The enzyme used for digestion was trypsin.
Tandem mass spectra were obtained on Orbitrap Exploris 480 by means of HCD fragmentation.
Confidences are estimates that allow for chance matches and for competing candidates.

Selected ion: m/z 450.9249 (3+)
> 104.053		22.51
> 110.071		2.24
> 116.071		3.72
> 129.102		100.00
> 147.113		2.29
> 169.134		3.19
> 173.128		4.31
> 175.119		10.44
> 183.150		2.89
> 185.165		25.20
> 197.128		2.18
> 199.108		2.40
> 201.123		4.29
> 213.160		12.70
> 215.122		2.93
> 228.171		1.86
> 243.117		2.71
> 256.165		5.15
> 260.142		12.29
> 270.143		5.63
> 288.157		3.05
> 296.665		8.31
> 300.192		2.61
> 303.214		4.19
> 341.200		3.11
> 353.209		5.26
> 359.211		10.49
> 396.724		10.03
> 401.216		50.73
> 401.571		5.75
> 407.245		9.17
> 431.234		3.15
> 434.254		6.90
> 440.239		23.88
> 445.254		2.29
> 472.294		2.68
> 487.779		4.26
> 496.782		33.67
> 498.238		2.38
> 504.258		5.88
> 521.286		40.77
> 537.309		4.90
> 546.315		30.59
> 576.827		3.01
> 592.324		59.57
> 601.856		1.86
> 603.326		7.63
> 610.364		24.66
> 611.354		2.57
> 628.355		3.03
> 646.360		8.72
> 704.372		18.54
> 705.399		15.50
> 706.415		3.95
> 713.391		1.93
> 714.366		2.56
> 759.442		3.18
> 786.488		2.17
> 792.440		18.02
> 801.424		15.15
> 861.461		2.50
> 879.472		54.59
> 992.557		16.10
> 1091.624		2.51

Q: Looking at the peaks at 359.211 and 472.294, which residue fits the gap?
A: Peak-to-peak difference 113.083; matches leucine or isoleucine (L/I), residue mass 113.084.

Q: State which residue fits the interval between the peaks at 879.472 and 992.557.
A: That is a gap of 113.085, so it matches leucine or isoleucine (L/I) (residue mass 113.084).

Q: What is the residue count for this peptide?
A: A total of 12 residues.

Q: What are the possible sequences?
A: MKVLSSLASMKR, 99%

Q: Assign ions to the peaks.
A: imm M at 104.05, LS-CO internal at 173.13, y1 at 175.12, VL-CO internal at 185.17, LS internal at 201.12, VL internal at 213.16, KV internal at 228.17, b2-NH3 at 243.12, b2 at 260.14, LSS-H2O internal at 270.14, LSS internal at 288.16, y5 2+ at 296.67, VLS internal at 300.19, y2 at 303.21, b3-H2O at 341.20, y6 2+ at 353.21, b3 at 359.21, y7 2+ at 396.72, y11 3+ at 407.25, y8-H2O 2+ at 431.23, y3 at 434.25, y8 2+ at 440.24, prec-NH3 3+ at 445.25, b4 at 472.29, y9-H2O 2+ at 487.78, y9 2+ at 496.78, y4-NH3 at 504.26, y4 at 521.29, y10-H2O 2+ at 537.31, y10 2+ at 546.32, y5 at 592.32, y11-NH3 2+ at 601.86, y11 2+ at 610.36, b6-H2O at 628.36, b6 at 646.36, b7 at 759.44, y7 at 792.44, y8-H2O at 861.46, y8 at 879.47, y9 at 992.56, y10 at 1091.62